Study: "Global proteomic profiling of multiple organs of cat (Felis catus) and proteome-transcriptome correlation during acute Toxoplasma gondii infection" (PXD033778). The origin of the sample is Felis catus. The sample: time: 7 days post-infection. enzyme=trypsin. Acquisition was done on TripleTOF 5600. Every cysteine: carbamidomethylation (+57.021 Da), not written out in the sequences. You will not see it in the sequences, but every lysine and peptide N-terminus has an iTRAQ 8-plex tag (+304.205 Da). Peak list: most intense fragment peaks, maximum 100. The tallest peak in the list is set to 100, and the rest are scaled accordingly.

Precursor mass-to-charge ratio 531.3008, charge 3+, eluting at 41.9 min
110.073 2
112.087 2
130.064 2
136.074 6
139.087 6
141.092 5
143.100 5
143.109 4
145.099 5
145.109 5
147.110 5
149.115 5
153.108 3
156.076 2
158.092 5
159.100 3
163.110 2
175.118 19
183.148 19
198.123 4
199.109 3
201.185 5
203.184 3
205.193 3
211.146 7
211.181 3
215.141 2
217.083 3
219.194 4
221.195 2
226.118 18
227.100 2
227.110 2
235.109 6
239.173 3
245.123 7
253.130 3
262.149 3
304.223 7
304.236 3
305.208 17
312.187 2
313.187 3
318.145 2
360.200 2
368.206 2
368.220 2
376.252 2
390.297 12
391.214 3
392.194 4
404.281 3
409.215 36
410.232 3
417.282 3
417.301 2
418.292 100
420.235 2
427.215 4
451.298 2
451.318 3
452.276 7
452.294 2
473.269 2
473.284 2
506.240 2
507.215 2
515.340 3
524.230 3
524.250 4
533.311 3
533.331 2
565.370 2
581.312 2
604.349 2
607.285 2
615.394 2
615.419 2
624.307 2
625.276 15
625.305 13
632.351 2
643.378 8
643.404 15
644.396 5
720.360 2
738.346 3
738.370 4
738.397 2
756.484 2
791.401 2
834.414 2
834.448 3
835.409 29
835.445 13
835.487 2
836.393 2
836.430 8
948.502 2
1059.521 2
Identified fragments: y1 at 175.118; y3 at 360.200; y4 at 473.284; b1 at 418.292; b2 at 515.340; b3 at 644.396; y1-NH3 at 158.092; a1 at 390.297; imm(R-NH3) at 112.087
Ranked matches: {"IPEFNTIIGQR": "moderate"}